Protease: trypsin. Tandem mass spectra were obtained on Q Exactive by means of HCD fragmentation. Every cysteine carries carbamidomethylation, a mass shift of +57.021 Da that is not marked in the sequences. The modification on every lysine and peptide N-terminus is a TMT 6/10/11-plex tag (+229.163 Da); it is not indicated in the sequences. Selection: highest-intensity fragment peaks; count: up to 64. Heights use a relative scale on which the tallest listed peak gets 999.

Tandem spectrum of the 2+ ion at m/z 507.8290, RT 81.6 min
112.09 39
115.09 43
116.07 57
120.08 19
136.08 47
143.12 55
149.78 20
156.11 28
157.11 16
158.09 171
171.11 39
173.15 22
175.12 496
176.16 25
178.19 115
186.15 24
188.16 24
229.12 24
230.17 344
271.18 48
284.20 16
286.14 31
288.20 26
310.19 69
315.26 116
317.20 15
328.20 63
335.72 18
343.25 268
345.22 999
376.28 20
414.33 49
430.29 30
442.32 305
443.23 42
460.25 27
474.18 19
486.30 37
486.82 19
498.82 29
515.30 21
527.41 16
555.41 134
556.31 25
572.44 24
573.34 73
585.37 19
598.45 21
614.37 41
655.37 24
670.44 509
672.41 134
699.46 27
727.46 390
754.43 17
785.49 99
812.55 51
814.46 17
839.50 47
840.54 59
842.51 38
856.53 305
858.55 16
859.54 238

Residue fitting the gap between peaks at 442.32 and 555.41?
Taking the difference yields 113.09, in agreement with leucine or isoleucine (L/I), residue mass 113.08.

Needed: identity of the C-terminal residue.
The residue is arginine (R).

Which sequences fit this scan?
- LVIDGLR, probability 85%
- IVIDGLR, probability 15%
Mass alone cannot separate the I and L versions.

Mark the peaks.
m/z 345.22: y3
m/z 670.44: b4
m/z 175.12: y1
m/z 727.46: b5
m/z 230.17: tag ion
m/z 442.32: b2
m/z 343.25: b1
m/z 158.09: y1-17
m/z 555.41: b3
m/z 672.41: y6
m/z 315.26: a1
m/z 573.34: y5
m/z 328.20: y3-17
m/z 840.54: b6
m/z 143.12: internal GL-28
m/z 812.55: a6
m/z 414.33: a2
m/z 271.18: y2-17
m/z 443.23: y4-17
m/z 112.09: immonium R-17
m/z 171.11: internal GL
m/z 286.14: internal IDG
m/z 498.82: precursor-18(2+)
m/z 460.25: y4
m/z 699.46: a5
m/z 288.20: y2
m/z 556.31: y5-17
m/z 229.12: internal ID
m/z 157.11: y1-18
m/z 527.41: a3